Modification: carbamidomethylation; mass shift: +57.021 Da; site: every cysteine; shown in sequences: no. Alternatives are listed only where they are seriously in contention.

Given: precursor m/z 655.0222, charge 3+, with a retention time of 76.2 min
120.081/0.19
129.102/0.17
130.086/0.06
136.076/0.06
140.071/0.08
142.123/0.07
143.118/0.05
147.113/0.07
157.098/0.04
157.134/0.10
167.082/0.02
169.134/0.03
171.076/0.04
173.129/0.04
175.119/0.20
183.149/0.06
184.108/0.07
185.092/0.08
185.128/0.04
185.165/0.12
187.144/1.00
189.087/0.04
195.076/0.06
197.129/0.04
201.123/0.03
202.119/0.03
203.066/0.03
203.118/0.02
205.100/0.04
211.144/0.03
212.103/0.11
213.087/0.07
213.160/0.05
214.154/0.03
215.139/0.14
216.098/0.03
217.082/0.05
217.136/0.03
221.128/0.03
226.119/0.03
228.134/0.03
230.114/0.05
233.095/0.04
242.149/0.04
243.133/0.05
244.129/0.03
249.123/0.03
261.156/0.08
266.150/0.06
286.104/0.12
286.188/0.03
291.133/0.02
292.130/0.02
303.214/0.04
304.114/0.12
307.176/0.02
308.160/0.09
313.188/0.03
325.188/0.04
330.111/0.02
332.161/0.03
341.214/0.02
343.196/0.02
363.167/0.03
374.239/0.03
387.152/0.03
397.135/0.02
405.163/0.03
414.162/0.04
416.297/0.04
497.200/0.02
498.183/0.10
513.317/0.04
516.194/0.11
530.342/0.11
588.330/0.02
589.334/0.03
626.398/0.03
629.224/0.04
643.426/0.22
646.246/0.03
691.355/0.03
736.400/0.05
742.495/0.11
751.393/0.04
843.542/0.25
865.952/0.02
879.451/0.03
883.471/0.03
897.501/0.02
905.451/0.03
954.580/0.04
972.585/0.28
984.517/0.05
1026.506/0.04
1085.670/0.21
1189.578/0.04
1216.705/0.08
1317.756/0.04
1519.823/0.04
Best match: TIQTSDTMLETVLNLKR
Estimated confidence: 0.99
Mods: none; Elemental formula: C83H147N23O29S; Theoretical neutral mass: 1962.0456 Da; Intensity explained: 59%; Cleavages seen: 14 of 16; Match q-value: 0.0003; Taxon: Treponema denticola
Interpreted peaks: 171.08 is internal TS-H2O, 173.13 is internal TV-CO, 175.12 is y1, 185.17 is internal VL-CO, 187.14 is a2, 189.09 is internal TS, 197.13 is b2-H2O, 201.12 is internal TV, 202.12 is internal QT-CO, 203.07 is internal SD, 205.10 is internal TM-CO, 212.10 is internal QT-H2O, 213.16 is internal VL, 214.15 is internal IQ-CO, 215.14 is b2, 217.08 is internal DT, 228.13 is internal LN, 230.11 is internal QT, 233.10 is internal TM, 242.15 is internal IQ, 243.13 is internal LE, 286.10 is internal TSD-H2O, 286.19 is y2-NH3, 303.21 is y2, 304.11 is internal TSD, 325.19 is b3-H2O, 343.20 is b3, 405.16 is internal TSDT, 416.30 is y3, 513.32 is y4-NH3, 530.34 is y4, 626.40 is y5-NH3, 643.43 is y5, 742.50 is y6, 843.54 is y7, 865.95 is y15-H2O++, 954.58 is y8-H2O, 972.59 is y8, 1085.67 is y9, 1216.71 is y10, 1317.76 is y11, 1519.82 is y13

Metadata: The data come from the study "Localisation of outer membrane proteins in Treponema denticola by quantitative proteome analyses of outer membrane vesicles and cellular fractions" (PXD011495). Derived from Treponema denticola ATCC 35405. Experimental condition: strain: ATCC 35405. Peptides were generated by digestion with trypsin. Instrument = Q Exactive; fragmentation = HCD.